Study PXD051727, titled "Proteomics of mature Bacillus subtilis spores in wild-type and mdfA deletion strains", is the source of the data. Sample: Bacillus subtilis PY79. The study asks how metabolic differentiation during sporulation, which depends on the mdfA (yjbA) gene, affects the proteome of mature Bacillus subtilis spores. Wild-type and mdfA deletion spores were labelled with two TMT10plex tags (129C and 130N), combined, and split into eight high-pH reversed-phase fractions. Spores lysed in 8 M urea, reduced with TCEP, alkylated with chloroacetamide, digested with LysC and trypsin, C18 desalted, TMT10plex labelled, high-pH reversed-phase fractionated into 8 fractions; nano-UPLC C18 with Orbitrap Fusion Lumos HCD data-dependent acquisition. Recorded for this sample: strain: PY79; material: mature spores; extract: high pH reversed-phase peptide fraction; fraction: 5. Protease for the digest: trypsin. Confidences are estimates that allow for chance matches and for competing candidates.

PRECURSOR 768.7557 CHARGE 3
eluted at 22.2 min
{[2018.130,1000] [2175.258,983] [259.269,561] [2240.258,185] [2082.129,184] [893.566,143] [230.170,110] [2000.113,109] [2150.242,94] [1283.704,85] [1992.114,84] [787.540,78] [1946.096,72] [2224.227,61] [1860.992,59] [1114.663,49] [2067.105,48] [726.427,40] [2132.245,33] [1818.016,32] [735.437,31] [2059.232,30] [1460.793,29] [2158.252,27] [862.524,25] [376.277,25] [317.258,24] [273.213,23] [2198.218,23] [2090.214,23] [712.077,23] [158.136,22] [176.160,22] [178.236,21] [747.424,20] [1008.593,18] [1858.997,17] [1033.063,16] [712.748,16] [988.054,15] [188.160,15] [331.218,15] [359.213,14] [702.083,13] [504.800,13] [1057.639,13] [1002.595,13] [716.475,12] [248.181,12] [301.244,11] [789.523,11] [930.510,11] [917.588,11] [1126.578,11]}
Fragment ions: 376.277 is y(1) +K[TMT6plex] | 893.566 is y(3) +C[Carbamidomethyl]K[TMT6plex] | 1008.593 is y(4) +D | 504.800 is y(4) 2+ | 359.213 is b(1) +[TMT6plex]-E | 716.475 is b(2) +K[TMT6plex] | 1002.595 is b(6) | 331.218 is a(1) | 789.523 is a(3) | 747.424 is prec-CH4SO 3+ | 230.170 is tag ion
Hits:
1) [TMT6plex]-EK[TMT6plex]TGAGM[Oxidation]M[Oxidation]DC[Carbamidomethyl]K[TMT6plex]K[TMT6plex]: very likely, 90%
Modified residues: a TMT 6/10/11-plex tag on the N-terminus, a TMT 6/10/11-plex tag on K2, oxidation on M7, oxidation on M8, carbamidomethylation on C10, a TMT 6/10/11-plex tag on K11 and a TMT 6/10/11-plex tag on K12
Monoisotopic mass: 2303.2459 Da
Precursor mass error: -0.3 ppm
Intensity explained: 8%
Protein: Elongation factor Ts (tsf, P80700)
Residues: 13-24
Neutral mass: 2303.245 Da
Order not fixed by the main ion series: T3-G6, C10-K11